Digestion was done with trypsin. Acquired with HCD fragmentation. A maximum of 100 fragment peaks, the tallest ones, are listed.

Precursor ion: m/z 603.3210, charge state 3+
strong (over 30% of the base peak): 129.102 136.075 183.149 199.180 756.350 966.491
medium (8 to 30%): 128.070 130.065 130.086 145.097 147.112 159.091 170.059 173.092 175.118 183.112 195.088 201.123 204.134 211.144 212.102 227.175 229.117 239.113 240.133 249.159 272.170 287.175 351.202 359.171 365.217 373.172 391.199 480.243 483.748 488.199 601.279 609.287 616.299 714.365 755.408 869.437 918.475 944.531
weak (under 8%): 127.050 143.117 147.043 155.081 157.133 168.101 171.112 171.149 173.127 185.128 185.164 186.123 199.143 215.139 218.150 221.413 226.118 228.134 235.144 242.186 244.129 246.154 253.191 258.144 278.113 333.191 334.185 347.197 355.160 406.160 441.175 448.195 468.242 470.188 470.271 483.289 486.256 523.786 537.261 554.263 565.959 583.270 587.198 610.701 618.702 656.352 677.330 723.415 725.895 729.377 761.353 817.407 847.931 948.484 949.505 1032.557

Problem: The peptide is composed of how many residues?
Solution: Its length is 15 residues.

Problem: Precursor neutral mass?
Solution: Mass (neutral) 1806.941 Da, computed as (m/z − 1.00728) × 3.

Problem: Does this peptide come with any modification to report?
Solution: No reportable modification.

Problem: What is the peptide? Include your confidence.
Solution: LDEKDLKPLFEEFGK, high

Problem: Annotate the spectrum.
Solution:
129.10  y1-18
966.49  y8
756.35  y6
147.11  y1
601.28  b5
130.09  y1-17
201.12  a2
229.12  b2
351.20  y3
483.75  y8(2+)
204.13  y2
869.44  y7
609.29  y5
714.37  b6
488.20  internal-DEKD
480.24  y4
616.30  internal-PLFEE
373.17  internal-DEK
355.16  internal-DEK-18
725.90  y12(2+)
583.27  b5-18
406.16  internal-FEE
486.26  b4
333.19  y3-18
847.93  y14(2+)
186.12  y2-18
729.38  b12(2+)
468.24  b4-18
948.48  y8-18

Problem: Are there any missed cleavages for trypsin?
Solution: Missed cleavages: 1; C-terminal to K4.

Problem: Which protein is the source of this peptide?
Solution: CUGBP Elav-like family member 4 (CELF4, Q9BZC1), residues 65 to 79.